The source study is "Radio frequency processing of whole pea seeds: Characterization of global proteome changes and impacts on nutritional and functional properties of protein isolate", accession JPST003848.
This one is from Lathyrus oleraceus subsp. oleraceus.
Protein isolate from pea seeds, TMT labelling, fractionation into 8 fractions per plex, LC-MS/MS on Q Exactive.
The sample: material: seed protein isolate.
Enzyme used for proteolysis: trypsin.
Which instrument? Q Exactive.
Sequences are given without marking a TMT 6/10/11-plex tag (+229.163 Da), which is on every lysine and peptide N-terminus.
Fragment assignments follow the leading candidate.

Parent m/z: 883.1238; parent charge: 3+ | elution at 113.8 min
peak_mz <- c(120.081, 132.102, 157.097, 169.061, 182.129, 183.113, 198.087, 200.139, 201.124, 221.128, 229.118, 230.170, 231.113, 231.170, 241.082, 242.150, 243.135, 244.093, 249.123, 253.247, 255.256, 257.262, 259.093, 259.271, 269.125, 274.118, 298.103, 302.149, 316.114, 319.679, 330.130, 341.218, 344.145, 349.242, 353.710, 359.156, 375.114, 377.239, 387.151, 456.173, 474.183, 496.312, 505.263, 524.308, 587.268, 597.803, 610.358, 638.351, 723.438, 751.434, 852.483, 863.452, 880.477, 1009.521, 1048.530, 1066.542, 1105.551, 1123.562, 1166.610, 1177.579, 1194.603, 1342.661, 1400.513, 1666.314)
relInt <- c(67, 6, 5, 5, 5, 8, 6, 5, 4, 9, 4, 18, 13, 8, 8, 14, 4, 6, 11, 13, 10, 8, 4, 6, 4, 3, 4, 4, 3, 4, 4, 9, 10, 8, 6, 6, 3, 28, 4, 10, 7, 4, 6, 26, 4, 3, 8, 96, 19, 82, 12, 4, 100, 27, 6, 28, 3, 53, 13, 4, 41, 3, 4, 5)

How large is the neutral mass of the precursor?
M = (m/z − 1.00728) × 3 = 2646.350 Da.

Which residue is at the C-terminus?
Leucine or isoleucine, i.e. L/I.

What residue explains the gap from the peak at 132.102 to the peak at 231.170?
A residue mass of 99.068, that of valine (V), matches the observed gap of 99.068.

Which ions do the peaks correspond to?
132.102: y1 | 231.170: y2 | 377.239: b1 | 524.308: b2 | 638.351: b3 | 751.434: b4 | 880.477: b5 | 1009.521: b6 | 1066.542: b7 | 1123.562: b8 | 1194.603: b9 | 341.218: y3-H2O | 863.452: b5-NH3 | 1048.530: b7-H2O | 1105.551: b8-H2O | 1177.579: b9-NH3 | 349.242: a1 | 496.312: a2 | 610.358: a3 | 723.438: a4 | 852.483: a5 | 1166.610: a9 | 157.097: internal GV | 201.124: internal DI-CO | 221.128: internal FT-CO | 229.118: internal DI | 231.113: internal FT-H2O | 241.082: internal EE-H2O | 242.150: internal LQ | 243.135: internal LE | 244.093: internal EGG | 249.123: internal FT | 259.093: internal EE | 298.103: internal EEG-H2O | 316.114: internal EEG | 330.130: internal VDD | 344.145: internal DDI | 359.156: internal SGVD | 387.151: internal GVDD | 120.081: Imm-F | 230.170: whole tag

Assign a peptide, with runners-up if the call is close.
  FFNLEEGGAFTFSGVDDILQVL | confident

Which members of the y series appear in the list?
y1 and y2.

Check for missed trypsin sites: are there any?
No.